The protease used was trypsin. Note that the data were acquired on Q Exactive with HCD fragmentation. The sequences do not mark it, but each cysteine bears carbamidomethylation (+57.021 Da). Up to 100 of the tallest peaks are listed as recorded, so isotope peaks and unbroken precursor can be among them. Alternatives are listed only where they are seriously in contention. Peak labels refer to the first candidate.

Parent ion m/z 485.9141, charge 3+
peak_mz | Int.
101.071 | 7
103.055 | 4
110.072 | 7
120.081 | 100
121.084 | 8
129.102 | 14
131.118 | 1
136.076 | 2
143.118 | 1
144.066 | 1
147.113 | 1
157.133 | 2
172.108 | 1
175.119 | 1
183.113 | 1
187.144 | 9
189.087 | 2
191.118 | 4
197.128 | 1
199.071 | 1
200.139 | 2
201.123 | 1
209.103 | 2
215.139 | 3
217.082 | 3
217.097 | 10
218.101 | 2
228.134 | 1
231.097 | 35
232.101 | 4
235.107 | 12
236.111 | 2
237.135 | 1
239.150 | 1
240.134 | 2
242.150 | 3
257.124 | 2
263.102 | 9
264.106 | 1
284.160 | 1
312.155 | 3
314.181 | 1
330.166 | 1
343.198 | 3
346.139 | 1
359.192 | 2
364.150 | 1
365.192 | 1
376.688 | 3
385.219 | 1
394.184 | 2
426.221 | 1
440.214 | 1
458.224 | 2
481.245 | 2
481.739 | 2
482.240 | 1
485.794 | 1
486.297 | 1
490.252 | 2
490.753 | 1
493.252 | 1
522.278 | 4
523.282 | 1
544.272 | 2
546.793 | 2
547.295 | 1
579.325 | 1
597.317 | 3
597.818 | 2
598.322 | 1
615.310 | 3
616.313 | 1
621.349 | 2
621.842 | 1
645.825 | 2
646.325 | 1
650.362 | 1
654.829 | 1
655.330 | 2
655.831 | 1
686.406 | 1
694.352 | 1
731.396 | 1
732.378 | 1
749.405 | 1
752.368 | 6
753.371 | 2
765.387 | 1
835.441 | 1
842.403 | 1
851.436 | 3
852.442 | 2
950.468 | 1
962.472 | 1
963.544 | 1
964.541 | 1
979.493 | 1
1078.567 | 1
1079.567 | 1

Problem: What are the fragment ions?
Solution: 231.097 -> y2 +PD | 359.192 -> y3 +K | 544.272 -> y5 +GQ | 615.310 -> y6 +A | 752.368 -> y7 +H | 376.688 -> y7(2+) | 851.436 -> y8 +V | 426.221 -> y8(2+) | 979.493 -> y9 +Q | 490.252 -> y9(2+) | 546.793 -> y10(2+) +L | 597.317 -> y11(2+) +T | 654.829 -> y12(2+) +D | 263.102 -> b2 +FD | 364.150 -> b3 +T | 962.472 -> y9-17 | 481.245 -> y9-18(2+) | 481.739 -> y9-17(2+) | 645.825 -> y12-18(2+) | 346.139 -> b3-18 | 235.107 -> a2 | 187.144 -> int. TL-28 | 189.087 -> int. DT-28 | 197.128 -> int. TL-18 | 199.071 -> int. DT-18 | 200.139 -> int. QV-28 | 209.103 -> int. HA | 215.139 -> int. TL | 217.082 -> int. DT | 228.134 -> int. QV | 237.135 -> int. VH | 242.150 -> int. LQ | 257.124 -> int. AGQ | 312.155 -> int. DTL-18 | 314.181 -> int. GQK | 330.166 -> int. DTL | 343.198 -> int. TLQ | 365.192 -> int. QVH | 385.219 -> int. AGQK | 394.184 -> int. HAGQ | 458.224 -> int. DTLQ | 101.071 -> imm(Q) | 110.072 -> imm(H) | 120.081 -> imm(F) | 121.084 -> imm(F) 13C | 232.101 -> y2 13C | 236.111 -> a2 13C | 264.106 -> b2 13C | 482.240 -> y9-17(2+) 13C | 490.753 -> y9(2+) 13C | 547.295 -> y10(2+) 13C | 597.818 -> y11(2+) 13C | 598.322 -> y11(2+) 13C2 | 616.313 -> y6 13C | 646.325 -> y12-18(2+) 13C | 655.330 -> y12(2+) 13C | 655.831 -> y12(2+) 13C2 | 753.371 -> y7 13C | 852.442 -> y8 13C

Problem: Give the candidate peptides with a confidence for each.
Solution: FDTLQVHAGQKPD - high

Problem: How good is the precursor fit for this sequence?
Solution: That is an error of +3.5 ppm, since the calculated m/z is 485.9124.

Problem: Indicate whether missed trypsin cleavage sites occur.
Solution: Missed cleavages: none.

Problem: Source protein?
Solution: O-acetylhomoserine/O-acetylserine sulfhydrylase (Cthe_1842, A3DGI4, Acetivibrio thermocellus), residues 8 to 20.

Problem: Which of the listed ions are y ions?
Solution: y2, y3, y5, y6, y7, y8, y9, y10, y11 and y12.